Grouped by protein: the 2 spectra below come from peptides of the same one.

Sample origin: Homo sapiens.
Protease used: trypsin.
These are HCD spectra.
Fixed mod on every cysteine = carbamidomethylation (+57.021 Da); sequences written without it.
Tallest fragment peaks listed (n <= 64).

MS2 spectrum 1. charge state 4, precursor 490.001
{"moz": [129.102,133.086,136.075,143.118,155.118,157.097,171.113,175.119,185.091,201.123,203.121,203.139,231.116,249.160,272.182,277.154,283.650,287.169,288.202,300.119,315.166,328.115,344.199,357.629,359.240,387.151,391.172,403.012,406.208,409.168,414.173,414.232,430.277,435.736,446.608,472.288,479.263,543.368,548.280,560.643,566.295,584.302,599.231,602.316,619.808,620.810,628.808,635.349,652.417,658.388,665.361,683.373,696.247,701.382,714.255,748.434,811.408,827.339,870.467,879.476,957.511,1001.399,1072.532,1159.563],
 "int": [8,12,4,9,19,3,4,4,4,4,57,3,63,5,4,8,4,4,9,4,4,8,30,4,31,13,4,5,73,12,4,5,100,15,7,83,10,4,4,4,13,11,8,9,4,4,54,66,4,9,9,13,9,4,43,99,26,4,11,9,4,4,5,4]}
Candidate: GTGVVTSVPSDSPDDIAALR
Confidence: high, 99%
Fragment matches: y1 = 175.119, y2 = 288.202, y3 = 359.240, y4 = 430.277, y5 = 543.368, y5++ = 272.182, y6 = 658.388, y8 = 870.467, y8++ = 435.736, y9 = 957.511, y10 = 1072.532, y11 = 1159.563, y12++ = 628.808, b4 = 315.166, b5 = 414.232, b7 = 602.316, b8 = 701.382, y12-H2O++ = 619.808, b7-H2O = 584.302, b8-H2O = 683.373, a4 = 287.169, internal PSD = 300.119, internal PDD = 328.115, internal PSDS = 387.151, internal PSDSPD = 599.231

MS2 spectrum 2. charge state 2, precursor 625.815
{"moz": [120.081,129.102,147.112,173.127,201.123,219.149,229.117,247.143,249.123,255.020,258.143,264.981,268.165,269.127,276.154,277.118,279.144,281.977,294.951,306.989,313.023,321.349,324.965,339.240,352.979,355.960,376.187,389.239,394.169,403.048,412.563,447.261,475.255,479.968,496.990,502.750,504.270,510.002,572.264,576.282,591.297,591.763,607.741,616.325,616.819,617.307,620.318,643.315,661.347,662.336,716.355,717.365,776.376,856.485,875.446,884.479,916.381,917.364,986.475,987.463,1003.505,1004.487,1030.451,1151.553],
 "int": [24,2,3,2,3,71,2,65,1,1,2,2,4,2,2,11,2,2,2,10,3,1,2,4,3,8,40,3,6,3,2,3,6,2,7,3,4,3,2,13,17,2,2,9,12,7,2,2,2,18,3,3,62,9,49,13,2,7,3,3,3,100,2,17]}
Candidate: VFEVNASN(+0.98)LEK
Confidence: high, 99%
Fragment matches: y1 = 147.112, y2 = 276.154, y3 = 389.239, y4 = 504.270, y5 = 591.297, y6 = 662.336, y7 = 776.376, y8 = 875.446, y9 = 1004.487, y9++ = 502.750, y10 = 1151.553, y10++ = 576.282, b2 = 247.143, b3 = 376.187, b4 = 475.255, y1-H2O = 129.102, y2-H2O = 258.143, y9-H2O = 986.475, y9-NH3 = 987.463, b5-NH3 = 572.264, b6-NH3 = 643.315, a2 = 219.149, a4 = 447.261, p-H2O++ = 616.819, p-NH3++ = 617.307, internal EV-CO = 201.123, internal EV = 229.117, internal FE-CO = 249.123, internal FE = 277.118, F immonium = 120.081

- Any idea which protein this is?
  Leucine--tRNA ligase, cytoplasmic (LARS1, Q9P2J5).

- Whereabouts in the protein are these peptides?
  VFEVNASNLEK (29-39), GTGVVTSVPSDSPDDIAALR (385-404).

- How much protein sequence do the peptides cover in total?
  31 of 1176 residues (3%).